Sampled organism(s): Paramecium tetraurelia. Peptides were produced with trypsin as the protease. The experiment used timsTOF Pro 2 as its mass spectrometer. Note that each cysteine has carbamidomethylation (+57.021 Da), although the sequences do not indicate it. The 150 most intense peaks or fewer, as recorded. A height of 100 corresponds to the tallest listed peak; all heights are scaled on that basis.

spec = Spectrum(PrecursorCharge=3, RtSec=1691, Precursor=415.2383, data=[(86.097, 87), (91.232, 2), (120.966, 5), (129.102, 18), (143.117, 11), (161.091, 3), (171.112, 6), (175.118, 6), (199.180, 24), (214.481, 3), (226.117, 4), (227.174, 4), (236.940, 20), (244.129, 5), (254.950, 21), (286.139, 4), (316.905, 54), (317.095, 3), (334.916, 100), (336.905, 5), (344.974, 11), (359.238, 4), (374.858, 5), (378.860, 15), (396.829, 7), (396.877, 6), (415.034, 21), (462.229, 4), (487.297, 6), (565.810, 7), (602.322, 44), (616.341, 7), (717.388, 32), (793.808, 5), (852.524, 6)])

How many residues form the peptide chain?
The peptide has 11 residues.

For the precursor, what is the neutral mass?
Subtract 1.00728 from the m/z and multiply the result by 3: 1242.693 Da.

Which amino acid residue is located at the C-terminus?
Arginine, written R.

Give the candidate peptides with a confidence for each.
#1 LGLDKTEQIAR (99%)

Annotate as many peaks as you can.
86.097  imm L/I
717.388  y6
143.117  a2
616.341  y5
565.810  y10^2
171.112  b2
175.118  y1
487.297  y4
286.139  int(GLD)
359.238  y3

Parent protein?
MSP domain-containing protein (GSPATT00002203001, A0DGA7), residues 2357 to 2367; the same sequence is also encoded elsewhere (other genes: 2).

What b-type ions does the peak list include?
b2.

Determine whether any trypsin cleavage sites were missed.
1 missed: after K5.

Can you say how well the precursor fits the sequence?
The calculated value is m/z 415.2383, and the resulting error is -0.1 ppm.